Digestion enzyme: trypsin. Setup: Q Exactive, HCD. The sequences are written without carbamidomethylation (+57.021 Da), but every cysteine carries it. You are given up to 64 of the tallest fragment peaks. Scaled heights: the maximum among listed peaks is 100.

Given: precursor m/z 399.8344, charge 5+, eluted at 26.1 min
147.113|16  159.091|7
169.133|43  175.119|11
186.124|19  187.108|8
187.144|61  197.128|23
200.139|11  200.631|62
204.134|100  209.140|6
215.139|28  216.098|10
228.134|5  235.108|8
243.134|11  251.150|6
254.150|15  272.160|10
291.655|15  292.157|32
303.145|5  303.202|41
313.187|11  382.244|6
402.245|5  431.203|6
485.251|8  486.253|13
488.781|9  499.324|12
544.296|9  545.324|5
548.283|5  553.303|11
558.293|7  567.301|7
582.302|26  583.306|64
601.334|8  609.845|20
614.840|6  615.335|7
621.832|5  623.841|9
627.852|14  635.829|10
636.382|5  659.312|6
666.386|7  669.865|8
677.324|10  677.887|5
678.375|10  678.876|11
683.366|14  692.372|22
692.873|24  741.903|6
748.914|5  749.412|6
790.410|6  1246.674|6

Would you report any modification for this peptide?
Modifications to report: none.

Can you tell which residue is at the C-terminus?
K = lysine.

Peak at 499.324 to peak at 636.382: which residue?
Subtraction gives 137.058, which matches the residue mass of histidine (H) (137.059).

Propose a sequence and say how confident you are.
IEYRLDKTNIIHVPVGK - near certain

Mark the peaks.
y1 (147.11) | y2-H2O (186.12) | y2-NH3 (187.11) | y4 2+ (200.63) | y2 (204.13) | a2 (215.14) | b2 (243.13) | int. PVG (254.15) | y3 (303.20) | y4-H2O (382.24) | y5 (499.32) | int. YRLD (548.28) | b9-H2O 2+ (558.29) | b9 2+ (567.30) | b10-H2O 2+ (614.84) | b10-NH3 2+ (615.34) | b10 2+ (623.84) | y6 (636.38) | b12 2+ (748.91) | b12 2+ isotope (749.41) | b6 (790.41) | b10 (1246.67)